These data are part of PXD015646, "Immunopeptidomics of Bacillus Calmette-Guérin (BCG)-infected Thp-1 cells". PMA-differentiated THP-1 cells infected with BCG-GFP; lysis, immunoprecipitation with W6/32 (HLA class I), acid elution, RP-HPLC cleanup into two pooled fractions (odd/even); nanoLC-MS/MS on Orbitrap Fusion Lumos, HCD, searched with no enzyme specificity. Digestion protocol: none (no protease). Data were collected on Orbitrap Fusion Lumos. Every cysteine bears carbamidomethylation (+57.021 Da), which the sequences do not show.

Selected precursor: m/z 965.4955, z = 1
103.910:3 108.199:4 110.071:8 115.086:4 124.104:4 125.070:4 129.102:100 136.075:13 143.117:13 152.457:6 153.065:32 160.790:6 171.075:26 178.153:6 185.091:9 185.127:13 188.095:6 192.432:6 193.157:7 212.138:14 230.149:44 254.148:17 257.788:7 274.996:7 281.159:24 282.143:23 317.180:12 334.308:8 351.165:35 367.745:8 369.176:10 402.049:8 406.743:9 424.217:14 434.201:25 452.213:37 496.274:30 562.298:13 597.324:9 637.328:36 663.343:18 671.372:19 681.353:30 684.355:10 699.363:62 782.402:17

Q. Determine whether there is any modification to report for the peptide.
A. Yes: cyclisation to pyroglutamate on the N-terminus.

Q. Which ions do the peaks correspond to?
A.
699.363  b_7
452.213  b_5-H2O
351.165  b_4-H2O
681.353  b_7-H2O
496.274  y_4
282.143  b_3
671.372  a_7
782.402  b_8-H2O
254.148  a_3
317.180  internal-STK
684.355  y_6
369.176  b_4
597.324  y_5

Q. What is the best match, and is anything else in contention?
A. (pyro)-QGLSTKTTF, probability 99%

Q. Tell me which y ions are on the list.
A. y4, y5 and y6.

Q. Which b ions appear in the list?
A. b3, b4 and b7.

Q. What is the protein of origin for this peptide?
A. Ras GTPase-activating-like protein IQGAP3 (IQGAP3, Q86VI3, Homo sapiens), residues 1492 to 1500.

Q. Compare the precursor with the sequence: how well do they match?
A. The error is +1.7 ppm relative to the theoretical m/z of 965.4938.